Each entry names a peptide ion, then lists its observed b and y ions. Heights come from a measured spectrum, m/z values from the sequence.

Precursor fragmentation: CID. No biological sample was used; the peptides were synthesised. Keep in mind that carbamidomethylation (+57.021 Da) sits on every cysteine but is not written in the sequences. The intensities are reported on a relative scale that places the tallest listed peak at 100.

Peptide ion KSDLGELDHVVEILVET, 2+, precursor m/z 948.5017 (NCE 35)
461.261 2 y(4)
547.777 2 b(10)^2
597.312 2 b(11)^2
630.309 2 b(6)
661.833 17 b(12)^2
703.387 2 y(6)
718.375 45 b(13)^2
743.393 3 b(7)
774.917 88 b(14)^2
783.425 4 y(14)^2
802.456 1 y(7)
824.451 82 b(15)^2
858.420 5 b(8)
888.973 100 b(16)^2
995.479 3 b(9)
1038.583 2 y(9)
1094.548 8 b(10)
1193.616 12 b(11)
1322.659 8 b(12)
1435.743 16 b(13)
1548.827 7 b(14)
1565.842 2 y(14)
1647.895 2 b(15)

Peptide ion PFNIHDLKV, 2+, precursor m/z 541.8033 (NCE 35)
245.128 10 b(2)
246.181 10 y(2)
359.265 42 y(3)
362.721 4 y(6)^2
419.743 5 y(7)^2
472.255 8 b(4)
474.292 22 y(4)
483.264 100 b(8)^2
493.277 9 y(8)^2
609.314 10 b(5)
611.351 16 y(5)
724.341 62 b(6)
837.425 37 b(7)
838.478 37 y(7)
965.520 3 b(8)
985.547 4 y(8)

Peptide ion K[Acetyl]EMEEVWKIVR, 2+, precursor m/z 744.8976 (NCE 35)
274.187 25 y(2)
300.155 28 b(2)
345.144 3 b(5)^2
351.227 1 y(5)^2
387.271 32 y(3)
394.678 15 b(6)^2
400.761 6 y(6)^2
431.196 28 b(3)
465.282 17 y(7)^2
515.366 46 y(4)
529.803 8 y(8)^2
551.766 7 b(8)^2
560.238 20 b(4)
595.324 61 y(9)^2
608.308 5 b(9)^2
659.845 14 y(10)^2
689.281 38 b(5)
701.446 100 y(5)
788.349 17 b(6)
800.514 50 y(6)
929.557 58 y(7)
974.429 28 b(7)
1058.599 46 y(8)
1102.524 9 b(8)
1189.640 77 y(9)
1215.608 30 b(9)
1314.676 29 b(10)
1318.682 5 y(10)

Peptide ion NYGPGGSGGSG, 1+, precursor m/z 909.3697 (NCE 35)
421.168 4 y(6)
432.188 1 b(4)
478.189 1 y(7)
489.209 5 b(5)
546.231 7 b(6)
575.242 95 y(8)
632.263 100 y(9)
633.263 17 b(7)
690.284 6 b(8)
747.306 11 b(9)
795.327 40 y(10)
834.338 26 b(10)

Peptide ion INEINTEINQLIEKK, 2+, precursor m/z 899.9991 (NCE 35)
275.208 7 y(2)
357.177 34 b(3)
404.250 16 y(3)
470.261 9 b(4)
517.334 18 y(4)
584.304 6 b(5)
608.351 2 y(10)^2
630.419 14 y(5)
665.372 14 y(11)^2
685.352 6 b(6)
721.914 47 y(12)^2
758.477 11 y(6)
786.436 44 y(13)^2
814.394 10 b(7)
826.946 6 b(14)^2
843.457 33 y(14)^2
872.520 61 y(7)
927.478 6 b(8)
985.604 58 y(8)
1041.521 3 b(9)
1114.647 46 y(9)
1169.580 9 b(10)
1215.694 56 y(10)
1282.664 11 b(11)
1329.737 100 y(11)
1395.748 9 b(12)
1442.821 16 y(12)
1524.790 9 b(13)
1571.864 7 y(13)
1652.885 2 b(14)

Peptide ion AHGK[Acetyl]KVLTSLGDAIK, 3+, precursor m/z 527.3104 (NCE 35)
166.121 1 y(3)^2
209.103 26 b(2)
260.197 1 y(2)
266.125 2 b(3)
282.666 2 b(5)^2
331.234 15 y(3)
332.200 10 b(6)^2
388.742 31 b(7)^2
402.727 2 y(8)^2
436.230 6 b(4)
439.266 9 b(8)^2
446.261 2 y(4)
459.269 2 y(9)^2
482.782 5 b(9)^2
503.282 62 y(5)
508.803 2 y(10)^2
539.324 7 b(10)^2
564.325 7 b(5)
572.850 4 y(11)^2
616.366 16 y(6)
625.349 23 b(12)^2
657.903 4 y(12)^2
660.867 12 b(13)^2
663.394 5 b(6)
686.414 100 y(13)^2
703.398 32 y(7)
717.409 9 b(14)^2
754.943 1 y(14)^2
776.478 6 b(7)
804.446 42 y(8)
877.525 1 b(8)
917.530 13 y(9)
1016.599 4 y(10)

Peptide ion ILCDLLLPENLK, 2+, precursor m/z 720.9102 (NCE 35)
227.175 2 b(2)
374.240 3 y(3)
387.206 3 b(3)
502.233 8 b(4)
503.282 3 y(4)
527.811 2 y(9)^2
600.335 100 y(5)
607.826 18 y(10)^2
615.317 18 b(5)
664.368 6 y(11)^2
713.419 27 y(6)
728.401 14 b(6)
826.503 20 y(7)
841.485 54 b(7)
938.538 5 b(8)
939.587 6 y(8)
1054.614 7 y(9)
1067.581 1 b(9)
1181.623 2 b(10)
1214.645 5 y(10)
1294.708 3 b(11)